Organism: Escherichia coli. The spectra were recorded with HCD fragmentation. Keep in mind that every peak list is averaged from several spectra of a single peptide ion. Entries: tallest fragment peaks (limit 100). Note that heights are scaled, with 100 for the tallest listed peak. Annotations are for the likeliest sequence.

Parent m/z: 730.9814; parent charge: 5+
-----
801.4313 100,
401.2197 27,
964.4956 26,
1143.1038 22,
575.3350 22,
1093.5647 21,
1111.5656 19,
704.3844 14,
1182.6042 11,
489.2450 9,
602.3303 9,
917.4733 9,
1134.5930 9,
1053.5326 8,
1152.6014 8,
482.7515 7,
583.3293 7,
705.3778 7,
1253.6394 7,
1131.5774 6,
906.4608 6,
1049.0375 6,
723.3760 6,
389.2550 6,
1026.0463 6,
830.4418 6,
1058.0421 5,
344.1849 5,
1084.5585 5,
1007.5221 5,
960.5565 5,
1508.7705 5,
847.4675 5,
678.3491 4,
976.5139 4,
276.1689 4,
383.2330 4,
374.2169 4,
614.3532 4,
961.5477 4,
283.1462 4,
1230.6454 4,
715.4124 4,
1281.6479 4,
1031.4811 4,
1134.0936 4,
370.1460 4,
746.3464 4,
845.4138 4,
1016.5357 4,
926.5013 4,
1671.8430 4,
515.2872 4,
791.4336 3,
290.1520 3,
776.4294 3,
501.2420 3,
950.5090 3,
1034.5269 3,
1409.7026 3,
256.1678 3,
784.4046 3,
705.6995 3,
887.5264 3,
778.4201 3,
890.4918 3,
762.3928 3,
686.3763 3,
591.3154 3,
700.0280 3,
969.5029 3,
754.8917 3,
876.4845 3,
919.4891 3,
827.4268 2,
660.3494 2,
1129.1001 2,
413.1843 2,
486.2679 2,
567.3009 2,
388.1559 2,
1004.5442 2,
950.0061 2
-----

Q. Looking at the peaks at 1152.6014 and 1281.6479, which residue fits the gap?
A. Difference 129.0465, in line with glutamate (E) (residue mass 129.0426).

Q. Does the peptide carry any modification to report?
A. No.

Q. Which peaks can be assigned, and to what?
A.
| m/z | ion |
|---|---|
| 256.1678 | internal IAA |
| 276.1689 | y2 |
| 290.1520 | internal AAF |
| 389.2550 | y3 |
| 401.2197 | y6++ |
| 413.1843 | internal PEW |
| 482.7515 | y7++ |
| 575.3350 | y4 |
| 591.3154 | b5 |
| 705.6995 | b18+++ |
| 754.8917 | b13++ |
| 762.3928 | b20+++ |
| 784.4046 | y6-NH3 |
| 791.4336 | b7 |
| 801.4313 | y6 |
| 827.4268 | b14-H2O++ |
| 906.4608 | b8 |
| 926.5013 | y16++ |
| 950.0061 | b16++ |
| 950.5090 | b16++ 13C |
| 964.4956 | y7 |
| 1007.5221 | b17++ |
| 1049.0375 | b18-H2O++ |
| 1053.5326 | b9 |
| 1058.0421 | b18++ |
| 1084.5585 | b19-H2O++ |
| 1093.5647 | b19++ |
| 1111.5656 | y8 |
| 1134.0936 | b20-H2O++ |
| 1134.5930 | b10-H2O |
| 1143.1038 | b20++ |
| 1152.6014 | b10 |
| 1182.6042 | y9 |
| 1253.6394 | y10 |
| 1281.6479 | b11 |
| 1409.7026 | b12 |
| 1508.7705 | b13 |
| 1671.8430 | b14 |

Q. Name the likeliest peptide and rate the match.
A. SFIDKLSDFVEQVYKVDTAVIAAFYPEWLTR (secure, 99%)